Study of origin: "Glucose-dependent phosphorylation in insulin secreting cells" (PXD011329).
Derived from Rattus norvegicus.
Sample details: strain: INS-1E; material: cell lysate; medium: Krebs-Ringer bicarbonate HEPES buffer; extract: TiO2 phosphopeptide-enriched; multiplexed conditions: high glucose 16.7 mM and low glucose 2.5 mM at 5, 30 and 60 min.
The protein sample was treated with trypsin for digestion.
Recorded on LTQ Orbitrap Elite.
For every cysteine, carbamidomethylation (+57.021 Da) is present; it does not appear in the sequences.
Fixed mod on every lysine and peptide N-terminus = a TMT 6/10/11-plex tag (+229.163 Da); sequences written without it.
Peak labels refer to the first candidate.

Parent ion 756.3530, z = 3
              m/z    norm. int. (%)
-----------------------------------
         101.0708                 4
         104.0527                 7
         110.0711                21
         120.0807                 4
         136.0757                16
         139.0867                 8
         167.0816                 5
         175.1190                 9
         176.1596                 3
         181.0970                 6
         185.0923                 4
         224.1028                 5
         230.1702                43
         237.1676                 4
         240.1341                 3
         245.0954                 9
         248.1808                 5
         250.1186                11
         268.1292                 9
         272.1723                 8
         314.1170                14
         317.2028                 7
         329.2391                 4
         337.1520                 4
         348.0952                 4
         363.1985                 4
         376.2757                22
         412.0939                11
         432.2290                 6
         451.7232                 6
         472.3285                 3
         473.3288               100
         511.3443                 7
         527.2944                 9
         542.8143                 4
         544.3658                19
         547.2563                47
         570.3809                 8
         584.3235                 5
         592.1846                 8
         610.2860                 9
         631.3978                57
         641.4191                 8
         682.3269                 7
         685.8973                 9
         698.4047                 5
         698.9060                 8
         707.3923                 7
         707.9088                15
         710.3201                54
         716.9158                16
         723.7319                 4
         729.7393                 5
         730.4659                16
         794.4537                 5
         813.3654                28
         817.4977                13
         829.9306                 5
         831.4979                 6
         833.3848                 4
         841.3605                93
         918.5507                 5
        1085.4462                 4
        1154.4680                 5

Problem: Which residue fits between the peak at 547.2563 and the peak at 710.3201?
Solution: Taking the difference yields 163.0638, in agreement with tyrosine (Y), residue mass 163.0633.

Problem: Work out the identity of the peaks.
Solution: y1 = 376.2757 | y2 = 473.3288 | y2²⁺ = 237.1676 | y3 = 544.3658 | y4 = 631.3978 | y5 = 730.4659 | y6 = 817.4977 | y7 = 918.5507 | b1 = 317.2028 | b2 = 432.2290 | b3 = 547.2563 | b4 = 710.3201 | b5 = 841.3605 | b7 = 1085.4462 | y9-H3PO4²⁺ = 542.8143 | b8-H3PO4 = 1154.4680 | a4 = 682.3269 | a5 = 813.3654 | int PM(ox) = 245.0954 | int PM(ox)S(ph) = 412.0939 | imm. M = 104.0527 | imm. Y = 136.0757 | tag ion = 230.1702

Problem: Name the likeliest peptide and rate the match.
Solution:
  SDDYMPM(ox)S(ph)PTSVSAPK | 0.98

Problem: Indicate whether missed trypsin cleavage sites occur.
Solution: None.

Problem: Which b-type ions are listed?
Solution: b1, b2, b3, b4, b5 and b7.

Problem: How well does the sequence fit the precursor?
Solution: The computed m/z is 756.3508; the error is therefore +3.0 ppm.

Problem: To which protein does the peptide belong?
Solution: Insulin receptor substrate 2 (Irs2, F1MAL5), residues 669 to 684; number of other genes with the same peptide: 1.